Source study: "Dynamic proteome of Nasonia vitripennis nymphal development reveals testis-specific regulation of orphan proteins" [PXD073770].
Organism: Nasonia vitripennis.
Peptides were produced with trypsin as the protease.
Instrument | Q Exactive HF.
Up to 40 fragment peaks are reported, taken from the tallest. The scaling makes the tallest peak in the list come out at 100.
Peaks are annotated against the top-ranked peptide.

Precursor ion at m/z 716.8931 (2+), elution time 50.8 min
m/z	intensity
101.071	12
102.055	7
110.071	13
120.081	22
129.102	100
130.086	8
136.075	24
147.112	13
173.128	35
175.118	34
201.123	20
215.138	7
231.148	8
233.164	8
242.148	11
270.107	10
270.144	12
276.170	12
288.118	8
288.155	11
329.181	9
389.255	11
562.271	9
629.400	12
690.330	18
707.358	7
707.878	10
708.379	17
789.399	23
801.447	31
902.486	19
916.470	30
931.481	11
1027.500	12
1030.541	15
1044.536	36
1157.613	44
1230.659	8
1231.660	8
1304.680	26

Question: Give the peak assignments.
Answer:
175.118  y1
629.400  y5
801.447  y7
916.470  y8
1044.536  y9
1157.613  y10
1304.680  y11
276.170  b2
389.255  b3
1027.500  y9-NH3
708.379  precursor-NH3^2+
242.148  internal LQ
101.071  Q immonium
102.055  E immonium
120.081  F immonium

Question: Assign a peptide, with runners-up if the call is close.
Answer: KFLQDGDEVIIR (0.99)